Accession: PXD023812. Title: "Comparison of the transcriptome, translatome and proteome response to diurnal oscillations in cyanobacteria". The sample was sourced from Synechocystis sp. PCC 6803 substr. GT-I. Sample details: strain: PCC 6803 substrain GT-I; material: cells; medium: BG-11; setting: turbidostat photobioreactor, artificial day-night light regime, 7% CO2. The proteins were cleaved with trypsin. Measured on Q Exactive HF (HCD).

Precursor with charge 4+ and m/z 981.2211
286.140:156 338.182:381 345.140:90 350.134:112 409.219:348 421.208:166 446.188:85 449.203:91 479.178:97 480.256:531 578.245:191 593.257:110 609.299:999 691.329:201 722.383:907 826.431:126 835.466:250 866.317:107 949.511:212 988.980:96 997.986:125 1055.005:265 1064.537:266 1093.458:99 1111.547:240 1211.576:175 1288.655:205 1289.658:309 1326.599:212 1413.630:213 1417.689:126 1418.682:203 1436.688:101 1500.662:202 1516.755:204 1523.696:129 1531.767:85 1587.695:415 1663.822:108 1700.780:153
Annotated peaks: 338.182 y2, 409.219 y3, 480.256 y4, 609.299 y5, 722.383 y6, 835.466 y7, 949.511 y8, 1064.537 y9, 1211.576 y10, 1326.599 y11, 1413.630 y12, 1500.662 y13, 1587.695 y14, 1700.780 y15, 286.140 b3, 449.203 b4, 578.245 b5, 691.329 b6, 1093.458 b10, 1417.689 b13, 1516.755 b14, 1663.822 b15, 997.986 b18^2, 1055.005 b19^2, 1111.547 b20^2, 1523.696 y14-64, 988.980 b18-18^2, 421.208 a4, 345.140 internal TEN, 350.134 internal EGY, 446.188 internal TTEN, 479.178 internal EGYE, 1418.682 b13 isotope
Putative IDs:
* VEGYEIGSEEKPVVFTTENILSSSDM(ox)DNLIEAAYR 0.99
Modified residues: oxidation on M26; Elemental formula: C170H265N41O63S; Error: +1.0 ppm; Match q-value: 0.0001; Protein: Phycobilisome rod-core linker polypeptide CpcG (cpcG, P73093); Location: 17-51; Organism: Synechocystis sp.; Measured neutral mass: 3920.855 Da